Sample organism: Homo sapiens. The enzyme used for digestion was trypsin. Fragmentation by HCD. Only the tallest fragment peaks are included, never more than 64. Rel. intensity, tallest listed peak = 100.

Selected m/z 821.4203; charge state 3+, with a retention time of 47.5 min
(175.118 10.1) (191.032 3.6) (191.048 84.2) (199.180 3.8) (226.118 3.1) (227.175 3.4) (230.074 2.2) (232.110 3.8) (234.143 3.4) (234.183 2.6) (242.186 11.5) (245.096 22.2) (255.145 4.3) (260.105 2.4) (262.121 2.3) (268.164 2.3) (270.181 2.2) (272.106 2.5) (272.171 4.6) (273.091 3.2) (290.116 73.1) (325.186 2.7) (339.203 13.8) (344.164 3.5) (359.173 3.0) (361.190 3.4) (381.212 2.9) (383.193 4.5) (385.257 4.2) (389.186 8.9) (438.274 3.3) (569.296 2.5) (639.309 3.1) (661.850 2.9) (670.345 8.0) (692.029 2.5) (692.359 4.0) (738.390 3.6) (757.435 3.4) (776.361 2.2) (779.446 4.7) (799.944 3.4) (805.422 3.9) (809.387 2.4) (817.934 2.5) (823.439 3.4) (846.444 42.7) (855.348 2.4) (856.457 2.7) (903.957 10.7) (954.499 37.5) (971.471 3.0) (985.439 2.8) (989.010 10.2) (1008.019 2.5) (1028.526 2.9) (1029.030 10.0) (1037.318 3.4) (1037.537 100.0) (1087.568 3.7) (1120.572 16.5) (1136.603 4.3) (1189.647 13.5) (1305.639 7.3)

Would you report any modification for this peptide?
Yes, specifically carbamylation on the N-terminus and oxidation on M1.

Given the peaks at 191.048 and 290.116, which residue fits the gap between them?
The spacing of 99.068 matches valine (V), whose residue mass is 99.068.

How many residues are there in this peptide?
It has 22 residues.

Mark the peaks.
{"y19++": 1037.537, "b1": 191.048, "b2": 290.116, "y15++": 846.444, "y8": 954.499, "int. QIP": 339.203, "y16++": 903.957, "y18++": 989.010, "y1": 175.118, "y19-NH3++": 1029.030, "b3": 389.186, "y2": 272.171, "int. PGLD": 383.193, "y21++": 1136.603, "y2-NH3": 255.145, "y3": 385.257, "y19+++ M+1": 692.359, "a3": 361.190, "b2-CH4SO": 226.118, "y19-H2O++": 1028.526, "b3-CH4SO": 325.186, "y14++": 817.934, "b2-H2O": 272.106, "y19+++": 692.029, "int. PGL": 268.164, "a2": 262.121}

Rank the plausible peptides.
[Carbamyl]-M[Oxidation]VVPGLDGAQIPRDPSQQELPR
Posterior probability: 99%